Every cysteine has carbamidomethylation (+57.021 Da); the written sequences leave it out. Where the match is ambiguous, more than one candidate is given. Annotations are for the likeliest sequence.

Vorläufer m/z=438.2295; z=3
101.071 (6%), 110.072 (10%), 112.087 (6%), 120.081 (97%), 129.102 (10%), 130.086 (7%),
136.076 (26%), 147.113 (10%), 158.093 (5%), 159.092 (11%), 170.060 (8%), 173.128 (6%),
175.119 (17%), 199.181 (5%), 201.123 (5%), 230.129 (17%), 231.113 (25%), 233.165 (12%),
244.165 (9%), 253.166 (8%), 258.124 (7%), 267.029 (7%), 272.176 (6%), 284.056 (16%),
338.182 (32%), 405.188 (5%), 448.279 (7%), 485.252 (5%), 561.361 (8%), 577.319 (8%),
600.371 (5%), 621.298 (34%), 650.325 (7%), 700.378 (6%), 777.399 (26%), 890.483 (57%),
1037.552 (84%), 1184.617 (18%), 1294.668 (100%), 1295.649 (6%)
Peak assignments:
mz,ion
175.12,y1
338.18,y2
621.30,y5
777.40,y6
890.48,y7
1037.55,y8
1184.62,y9
158.09,y1-NH3
258.12,b2-H2O
405.19,b3-H2O
101.07,a1
112.09,imm. R-NH3
120.08,imm. F
136.08,imm. Y
Match: QFFLRPGEYR, probability 0.99
Formula: C62H89N17O15 | Monoisotopic mass: 1311.6724 Da | Mass error: -4.4 ppm | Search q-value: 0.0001 | Protein: Crygmx protein (crygmx, Q5XTN0) | Neutral mass: 1311.667 Da | Stretches of unproven order: P6-E8

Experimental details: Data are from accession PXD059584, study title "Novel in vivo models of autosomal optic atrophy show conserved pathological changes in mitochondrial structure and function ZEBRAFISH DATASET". Source species: Danio rerio. The sample: material: larval heads. Proteins were subjected to digestion with trypsin. The experiment used Q Exactive as its mass spectrometer. Multiply charged fragments may be listed at their singly charged m/z, since the data were charge-deconvoluted.